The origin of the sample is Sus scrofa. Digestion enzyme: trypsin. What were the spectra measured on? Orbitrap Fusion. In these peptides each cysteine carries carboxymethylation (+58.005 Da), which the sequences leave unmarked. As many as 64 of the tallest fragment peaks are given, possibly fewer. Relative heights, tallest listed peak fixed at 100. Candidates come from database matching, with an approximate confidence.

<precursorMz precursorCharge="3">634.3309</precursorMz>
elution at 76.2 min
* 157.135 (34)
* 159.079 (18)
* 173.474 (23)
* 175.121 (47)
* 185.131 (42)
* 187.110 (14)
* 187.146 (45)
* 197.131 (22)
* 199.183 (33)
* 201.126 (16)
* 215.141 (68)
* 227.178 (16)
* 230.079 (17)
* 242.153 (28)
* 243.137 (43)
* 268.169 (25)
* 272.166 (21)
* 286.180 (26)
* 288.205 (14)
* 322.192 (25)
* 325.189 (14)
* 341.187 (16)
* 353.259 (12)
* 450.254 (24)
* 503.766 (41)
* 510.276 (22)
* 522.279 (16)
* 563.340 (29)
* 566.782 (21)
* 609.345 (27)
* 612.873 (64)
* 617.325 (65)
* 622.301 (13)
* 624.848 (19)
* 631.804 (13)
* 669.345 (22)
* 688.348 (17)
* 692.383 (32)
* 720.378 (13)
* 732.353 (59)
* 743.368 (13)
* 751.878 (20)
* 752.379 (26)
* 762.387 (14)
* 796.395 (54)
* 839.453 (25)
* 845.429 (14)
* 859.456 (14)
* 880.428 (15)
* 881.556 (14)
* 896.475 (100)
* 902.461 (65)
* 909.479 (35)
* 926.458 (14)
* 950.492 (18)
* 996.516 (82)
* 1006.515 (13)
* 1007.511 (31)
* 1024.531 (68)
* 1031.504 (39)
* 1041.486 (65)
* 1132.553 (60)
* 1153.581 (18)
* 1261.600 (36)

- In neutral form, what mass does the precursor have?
  Result 1899.971 Da; calc: (m/z − 1.00728) × 3.

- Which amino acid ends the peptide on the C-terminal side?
  Arginine (R)

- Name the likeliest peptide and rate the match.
  LATLGALETEGIDGHTFR
Probability: 0.99

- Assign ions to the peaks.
  157.135 a2; 175.121 y1; 185.131 b2; 242.153 int(LGA); 268.169 b3-H2O; 272.166 int(TLG); 286.180 b3; 322.192 y2; 566.782 y10++; 617.325 y5; 622.301 y11-H2O++; 732.353 y6; 743.368 y14-NH3++; 751.878 y14++; 752.379 y14++ isotope; 902.461 y8; 1031.504 y9; 1132.553 y10; 1261.600 y11

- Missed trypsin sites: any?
  There are none.